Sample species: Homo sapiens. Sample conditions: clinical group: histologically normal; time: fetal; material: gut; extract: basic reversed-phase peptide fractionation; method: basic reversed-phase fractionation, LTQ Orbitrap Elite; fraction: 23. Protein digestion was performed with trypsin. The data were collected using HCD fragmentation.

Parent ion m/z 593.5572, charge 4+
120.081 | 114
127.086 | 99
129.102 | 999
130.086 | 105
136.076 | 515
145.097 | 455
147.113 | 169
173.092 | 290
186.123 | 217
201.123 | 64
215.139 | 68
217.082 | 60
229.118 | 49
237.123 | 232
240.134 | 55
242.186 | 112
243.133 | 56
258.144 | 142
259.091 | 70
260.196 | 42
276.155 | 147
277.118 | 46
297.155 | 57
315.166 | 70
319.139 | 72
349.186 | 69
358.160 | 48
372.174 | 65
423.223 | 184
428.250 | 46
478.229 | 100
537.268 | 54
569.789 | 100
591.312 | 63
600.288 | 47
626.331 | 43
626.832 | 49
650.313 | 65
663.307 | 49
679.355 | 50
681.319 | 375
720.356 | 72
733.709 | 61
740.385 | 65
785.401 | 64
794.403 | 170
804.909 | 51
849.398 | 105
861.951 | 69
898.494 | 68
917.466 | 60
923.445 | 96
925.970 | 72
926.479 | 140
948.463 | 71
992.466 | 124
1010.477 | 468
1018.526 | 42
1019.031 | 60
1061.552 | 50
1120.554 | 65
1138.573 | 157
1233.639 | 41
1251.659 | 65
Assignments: 120.081 (imm(F)), 129.102 (y1-H2O), 130.086 (y1-NH3), 136.076 (imm(Y)), 145.097 (a2), 147.113 (y1), 173.092 (b2), 186.123 (internal GK), 201.123 (internal LS), 215.139 (internal EL-CO), 217.082 (internal SE), 229.118 (internal EV), 242.186 (internal LK), 243.133 (internal EL), 258.144 (y2-H2O), 259.091 (internal EE), 276.155 (y2), 277.118 (internal FE), 297.155 (internal GKE-H2O), 315.166 (internal GKE), 319.139 (internal GNF), 349.186 (internal YGK), 358.160 (internal EEV), 372.174 (internal ELE), 423.223 (y3), 428.250 (internal GKEL), 478.229 (internal YGKE), 537.268 (y4), 569.789 (y10^2), 626.331 (y11^2), 626.832 (y11^2 M+1), 650.313 (b6), 663.307 (y6-H2O), 679.355 (y18^3), 681.319 (y6), 733.709 (y19^3), 740.385 (y13^2), 794.403 (y7), 804.909 (y14^2), 917.466 (y16-NH3^2), 923.445 (y8), 925.970 (y16^2), 926.479 (y16^2 M+1), 992.466 (y9-H2O), 1010.477 (y9), 1018.526 (y18^2), 1019.031 (y18^2 M+1), 1120.554 (b10), 1138.573 (y10), 1233.639 (b11), 1251.659 (y11)
Best match: ATYGKELEEVLKSELSGNFEK
Confidence: 0.99
PTMs: none
Chemical formula: C105H167N25O37
Monoisotopic mass: 2370.1955 Da
Precursor error: +1.8 ppm
Explained intensity: 87%
Protein match: Annexin A13 (ANXA13, P27216)
Residues: 58-78
Protein's organism: Homo sapiens
Precursor neutral mass: 2370.200 Da